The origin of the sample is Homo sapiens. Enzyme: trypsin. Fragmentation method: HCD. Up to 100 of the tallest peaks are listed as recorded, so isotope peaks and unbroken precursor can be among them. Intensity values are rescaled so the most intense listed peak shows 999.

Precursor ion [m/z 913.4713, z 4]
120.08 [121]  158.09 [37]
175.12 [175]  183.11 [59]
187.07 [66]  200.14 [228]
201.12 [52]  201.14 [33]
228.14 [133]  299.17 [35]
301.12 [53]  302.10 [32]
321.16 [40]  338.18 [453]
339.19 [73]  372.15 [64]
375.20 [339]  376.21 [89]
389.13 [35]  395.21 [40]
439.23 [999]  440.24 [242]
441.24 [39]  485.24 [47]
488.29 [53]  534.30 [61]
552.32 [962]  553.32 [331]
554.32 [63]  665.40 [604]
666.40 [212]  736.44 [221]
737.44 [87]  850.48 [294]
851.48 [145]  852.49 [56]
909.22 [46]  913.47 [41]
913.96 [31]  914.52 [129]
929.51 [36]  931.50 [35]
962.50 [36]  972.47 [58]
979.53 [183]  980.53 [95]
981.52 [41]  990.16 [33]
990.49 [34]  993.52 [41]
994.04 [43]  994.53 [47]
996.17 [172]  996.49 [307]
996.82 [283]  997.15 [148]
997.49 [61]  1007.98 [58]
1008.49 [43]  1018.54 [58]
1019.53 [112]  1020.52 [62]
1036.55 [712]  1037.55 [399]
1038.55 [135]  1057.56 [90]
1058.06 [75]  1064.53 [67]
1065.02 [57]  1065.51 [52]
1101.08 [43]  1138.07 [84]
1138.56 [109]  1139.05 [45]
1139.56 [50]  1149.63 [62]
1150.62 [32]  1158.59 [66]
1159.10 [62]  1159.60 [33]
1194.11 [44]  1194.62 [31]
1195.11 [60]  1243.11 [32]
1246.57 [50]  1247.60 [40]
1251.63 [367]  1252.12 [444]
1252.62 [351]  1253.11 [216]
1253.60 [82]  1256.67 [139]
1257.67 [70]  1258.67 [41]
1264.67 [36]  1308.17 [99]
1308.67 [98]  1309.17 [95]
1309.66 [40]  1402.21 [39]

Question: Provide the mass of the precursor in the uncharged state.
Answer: 3649.856 Da, the result of (m/z minus 1.00728) times 4.

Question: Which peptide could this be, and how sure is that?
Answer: NLFIAESRPLDSRFPLEGASDADIGENALLTYR (firm)

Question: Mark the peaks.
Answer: 175.12 (y1) | 338.18 (y2) | 439.23 (y3) | 552.32 (y4) | 665.40 (y5) | 736.44 (y6) | 850.48 (y7) | 979.53 (y8) | 1036.55 (y9) | 1149.63 (y10) | 1264.67 (y11) | 228.14 (b2) | 375.20 (b3) | 488.29 (b4) | 931.50 (b8) | 1256.67 (b11) | 993.52 (b17++) | 1057.56 (b19++) | 1101.08 (b20++) | 1158.59 (b21++) | 1194.11 (b22++) | 1251.63 (b23++) | 1308.17 (b24++) | 972.47 (b27+++) | 996.17 (b28+++) | 158.09 (y1-NH3) | 321.16 (y2-NH3) | 534.30 (y4-H2O) | 962.50 (y8-NH3) | 1018.54 (y9-H2O) | 1019.53 (y9-NH3) | 1243.11 (b23-NH3++) | 200.14 (a2) | 909.22 (precursor-NH3++++) | 913.47 (precursor++++) | 187.07 (int EG) | 299.17 (int NAL) | 301.12 (int GEN) | 302.10 (int DAD) | 372.15 (int GENA) | 389.13 (int SDAD) | 120.08 (imm(F)) | 201.14 (a2 isotope) | 339.19 (y2 isotope) | 376.21 (b3 isotope) | 440.24 (y3 isotope) | 441.24 (y3 2nd isotope) | 553.32 (y4 isotope) | 554.32 (y4 2nd isotope) | 666.40 (y5 isotope) | 737.44 (y6 isotope) | 851.48 (y7 isotope) | 852.49 (y7 2nd isotope) | 980.53 (y8 isotope) | 981.52 (y8 2nd isotope) | 996.49 (b28+++ isotope) | 996.82 (b28+++ 2nd isotope) | 997.15 (b28+++ 3rd isotope) | 1037.55 (y9 isotope) | 1038.55 (y9 2nd isotope) | 1058.06 (b19++ isotope) | 1194.62 (b22++ isotope) | 1195.11 (b22++ 2nd isotope) | 1252.12 (b23++ isotope) | 1252.62 (b23++ 2nd isotope) | 1253.11 (b23++ 3rd isotope) | 1257.67 (b11 isotope) | 1258.67 (b11 2nd isotope) | 1308.67 (b24++ isotope) | 1309.17 (b24++ 2nd isotope) | 1309.66 (b24++ 3rd isotope)

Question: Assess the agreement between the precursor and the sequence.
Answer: The calculated value is m/z 913.4667, and the resulting error is +5.1 ppm.

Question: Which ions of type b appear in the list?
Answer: b2, b3, b4, b8, b11, b17, b19, b20, b21, b22, b23, b24, b27 and b28.

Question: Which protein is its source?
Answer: Protocadherin alpha-7 (PCDHA7, Q9UN72), residues 139 to 171 (shared; other genes: 1).

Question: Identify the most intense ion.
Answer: It is y3 at m/z 439.23: the last 3 residues (TYR), charge 1+.